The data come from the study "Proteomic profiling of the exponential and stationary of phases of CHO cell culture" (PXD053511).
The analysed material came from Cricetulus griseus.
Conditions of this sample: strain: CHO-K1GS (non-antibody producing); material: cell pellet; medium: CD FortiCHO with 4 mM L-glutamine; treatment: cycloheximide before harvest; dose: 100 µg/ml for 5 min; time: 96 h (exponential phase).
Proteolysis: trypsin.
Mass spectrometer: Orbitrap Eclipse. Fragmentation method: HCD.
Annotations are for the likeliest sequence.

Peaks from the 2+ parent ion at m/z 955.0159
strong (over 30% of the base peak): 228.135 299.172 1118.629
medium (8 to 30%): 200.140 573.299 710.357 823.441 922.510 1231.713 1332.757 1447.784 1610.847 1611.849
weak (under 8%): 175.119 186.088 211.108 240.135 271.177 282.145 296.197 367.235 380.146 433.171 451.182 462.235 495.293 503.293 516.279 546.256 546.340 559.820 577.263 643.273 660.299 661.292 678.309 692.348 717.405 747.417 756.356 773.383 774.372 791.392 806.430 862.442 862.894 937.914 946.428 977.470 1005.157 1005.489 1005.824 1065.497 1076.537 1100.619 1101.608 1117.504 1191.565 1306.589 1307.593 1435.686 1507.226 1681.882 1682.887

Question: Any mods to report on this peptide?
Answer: No, nothing to report.

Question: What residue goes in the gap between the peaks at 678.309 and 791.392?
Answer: Gap 113.083: leucine or isoleucine (L/I), residue mass 113.084.

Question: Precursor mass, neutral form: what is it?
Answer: 1908.017 Da. Working: subtract the proton mass 1.00728 from the m/z, then multiply by 2.

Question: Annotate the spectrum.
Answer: {"516.279": "y5", "573.299": "y6", "710.357": "y7", "823.441": "y8", "922.510": "y9", "1118.629": "y11", "559.820": "y11++", "1231.713": "y12", "1332.757": "y13", "1447.784": "y14", "1610.847": "y15", "1681.882": "y16", "228.135": "b2", "299.172": "b3", "462.235": "b4", "577.263": "b5", "678.309": "b6", "791.392": "b7", "692.348": "y7-H2O", "1100.619": "y11-H2O", "1101.608": "y11-NH3", "211.108": "b2-NH3", "282.145": "b3-NH3", "660.299": "b6-H2O", "773.383": "b7-H2O", "774.372": "b7-NH3", "200.140": "a2", "271.177": "a3", "296.197": "PVV internal", "380.146": "YDT internal", "451.182": "AYDT internal", "546.340": "PVVIH internal", "1611.849": "y15 M+1", "1682.887": "y16 M+1"}

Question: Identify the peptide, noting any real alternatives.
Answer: NLAYDTLPVVIHGNGPTK
Estimated confidence: 99%
Probable co-eluting peptide: GQSSDKDDVDDLMSQLR, 2+, precursor 954.94. Ions: y1 175.119, b2 186.088, y4 503.293, y6 747.417, y7 862.442, y8 977.470, y9 1076.537, y10 1191.565, y11 1306.589